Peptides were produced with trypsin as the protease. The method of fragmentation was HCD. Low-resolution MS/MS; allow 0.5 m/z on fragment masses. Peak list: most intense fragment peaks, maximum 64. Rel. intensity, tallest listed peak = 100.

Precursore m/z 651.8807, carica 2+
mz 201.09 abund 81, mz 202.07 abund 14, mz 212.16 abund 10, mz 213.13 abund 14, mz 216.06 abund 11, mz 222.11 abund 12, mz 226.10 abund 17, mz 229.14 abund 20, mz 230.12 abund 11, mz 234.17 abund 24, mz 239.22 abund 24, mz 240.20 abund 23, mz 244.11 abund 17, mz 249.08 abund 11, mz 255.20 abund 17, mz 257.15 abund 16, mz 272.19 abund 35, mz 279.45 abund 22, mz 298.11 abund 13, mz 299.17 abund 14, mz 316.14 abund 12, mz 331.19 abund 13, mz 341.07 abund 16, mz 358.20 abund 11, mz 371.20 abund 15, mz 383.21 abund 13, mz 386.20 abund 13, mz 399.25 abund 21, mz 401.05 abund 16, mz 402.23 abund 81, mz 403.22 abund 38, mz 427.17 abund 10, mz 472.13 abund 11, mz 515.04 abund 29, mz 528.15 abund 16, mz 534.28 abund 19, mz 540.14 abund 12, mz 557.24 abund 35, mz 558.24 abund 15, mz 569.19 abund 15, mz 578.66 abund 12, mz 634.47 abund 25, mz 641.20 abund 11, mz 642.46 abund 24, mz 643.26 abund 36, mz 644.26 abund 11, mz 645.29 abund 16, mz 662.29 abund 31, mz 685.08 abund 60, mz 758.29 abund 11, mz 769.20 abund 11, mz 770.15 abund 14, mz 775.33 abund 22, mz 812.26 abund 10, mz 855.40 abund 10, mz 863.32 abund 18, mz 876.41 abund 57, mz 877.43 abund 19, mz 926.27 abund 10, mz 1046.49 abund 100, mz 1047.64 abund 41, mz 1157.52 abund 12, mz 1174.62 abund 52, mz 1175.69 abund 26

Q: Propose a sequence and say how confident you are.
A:
1. KQGITIQYVPR	almost certain, 99%

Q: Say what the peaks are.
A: y2 (272.19) | y3 (371.20) | y4 (534.28) | y5 (662.29) | y6 (775.33) | y7 (876.41) | y9 (1046.49) | y10 (1174.62) | b2 (257.15) | b4 (427.17) | b5 (528.15) | b6 (641.20) | y5-NH3 (645.29) | a2 (229.14) | a4 (399.25) | y7 iso1 (877.43) | y9 iso1 (1047.64) | y10 iso1 (1175.69)